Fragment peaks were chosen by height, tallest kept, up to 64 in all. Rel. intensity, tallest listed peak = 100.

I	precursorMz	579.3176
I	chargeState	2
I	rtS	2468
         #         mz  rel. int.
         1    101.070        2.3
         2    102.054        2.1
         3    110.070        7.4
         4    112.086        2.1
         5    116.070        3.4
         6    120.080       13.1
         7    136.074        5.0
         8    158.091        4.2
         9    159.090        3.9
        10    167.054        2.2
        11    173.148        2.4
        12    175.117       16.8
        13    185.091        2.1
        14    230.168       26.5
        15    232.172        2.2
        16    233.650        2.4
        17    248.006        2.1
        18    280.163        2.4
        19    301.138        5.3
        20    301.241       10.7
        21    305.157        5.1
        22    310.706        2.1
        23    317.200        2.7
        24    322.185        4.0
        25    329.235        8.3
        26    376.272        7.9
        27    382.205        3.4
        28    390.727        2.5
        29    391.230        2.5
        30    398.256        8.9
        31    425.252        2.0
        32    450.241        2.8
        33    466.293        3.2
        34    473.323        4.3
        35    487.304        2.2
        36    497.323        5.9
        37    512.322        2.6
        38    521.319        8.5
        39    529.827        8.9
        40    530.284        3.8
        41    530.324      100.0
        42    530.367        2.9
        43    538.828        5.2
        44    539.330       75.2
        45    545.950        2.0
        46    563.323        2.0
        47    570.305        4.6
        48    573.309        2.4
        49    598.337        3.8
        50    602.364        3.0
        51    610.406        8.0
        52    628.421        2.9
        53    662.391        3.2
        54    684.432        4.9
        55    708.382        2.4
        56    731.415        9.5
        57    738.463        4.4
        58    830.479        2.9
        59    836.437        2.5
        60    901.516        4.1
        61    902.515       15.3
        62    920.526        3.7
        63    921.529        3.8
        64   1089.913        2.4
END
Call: (+229.16)-VS(+79.97)VIQFR [0.99]
Modifications: a TMT 6/10/11-plex tag on the N-terminus and phosphorylation on S2; Chemical formula: C47[13C]4H86N12[15N]O15P; Calculated mass: 1156.6209 Da; Mass error: -0.2 ppm; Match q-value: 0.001; Organism: Danio rerio
Fragment ions:
ion	m/z
y1	175.117
y2	322.185
y3	450.241
y4	563.323
y5	662.391
b1	329.235
b4	708.382
b5	836.437
y1-NH3	158.091
y2-NH3	305.157
y6-H3PO4	731.415
b2-H3PO4	398.256
b3-H3PO4	497.323
b4-H3PO4	610.406
b5-H3PO4	738.463
a1	301.241
prec-H3PO4++	530.324
prec-H2O++	570.305
immonium Q	101.070
immonium R-NH3	112.086
immonium F	120.080
whole tag	230.168

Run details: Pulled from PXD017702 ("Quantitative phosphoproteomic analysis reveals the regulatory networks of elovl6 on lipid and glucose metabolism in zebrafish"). Sample origin: Danio rerio. Conditions of this sample: material: liver; extract: IMAC phosphopeptide enrichment; tmt mix: wild type and elovl6 knockout livers. Digestion of the proteins employed trypsin. Spectra were recorded on Q Exactive Plus using HCD fragmentation.